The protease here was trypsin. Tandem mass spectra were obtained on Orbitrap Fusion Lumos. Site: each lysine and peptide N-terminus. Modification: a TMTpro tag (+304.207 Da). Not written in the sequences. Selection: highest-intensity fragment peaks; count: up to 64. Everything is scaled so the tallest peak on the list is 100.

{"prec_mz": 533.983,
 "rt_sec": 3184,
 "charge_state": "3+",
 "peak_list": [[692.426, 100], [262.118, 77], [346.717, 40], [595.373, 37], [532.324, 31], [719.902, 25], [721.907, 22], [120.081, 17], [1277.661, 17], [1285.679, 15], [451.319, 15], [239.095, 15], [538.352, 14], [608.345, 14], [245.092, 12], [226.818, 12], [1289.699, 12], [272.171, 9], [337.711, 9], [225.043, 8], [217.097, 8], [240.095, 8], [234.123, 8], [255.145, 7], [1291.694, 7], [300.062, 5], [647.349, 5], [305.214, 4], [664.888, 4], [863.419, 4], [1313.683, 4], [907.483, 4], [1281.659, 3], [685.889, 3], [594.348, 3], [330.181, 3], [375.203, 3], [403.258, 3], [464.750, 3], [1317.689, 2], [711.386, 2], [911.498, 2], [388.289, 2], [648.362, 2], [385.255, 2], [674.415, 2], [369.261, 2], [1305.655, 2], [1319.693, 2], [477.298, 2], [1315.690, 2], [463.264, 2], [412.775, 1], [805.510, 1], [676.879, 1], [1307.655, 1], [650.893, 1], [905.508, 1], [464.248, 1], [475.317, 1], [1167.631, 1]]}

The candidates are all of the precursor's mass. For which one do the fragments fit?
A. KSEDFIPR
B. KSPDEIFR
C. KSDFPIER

A - KSEDFIPR.

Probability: 0.99
Matched peaks: [(272.17, "y2"), (385.26, "y3"), (532.32, "y4"), (647.35, "y5"), (863.42, "y7"), (369.26, "b1++"), (412.78, "b2++"), (477.30, "b3++"), (608.35, "b5++"), (664.89, "b6++"), (255.15, "y2-NH3"), (120.08, "immonium F"), (305.21, "whole tag")]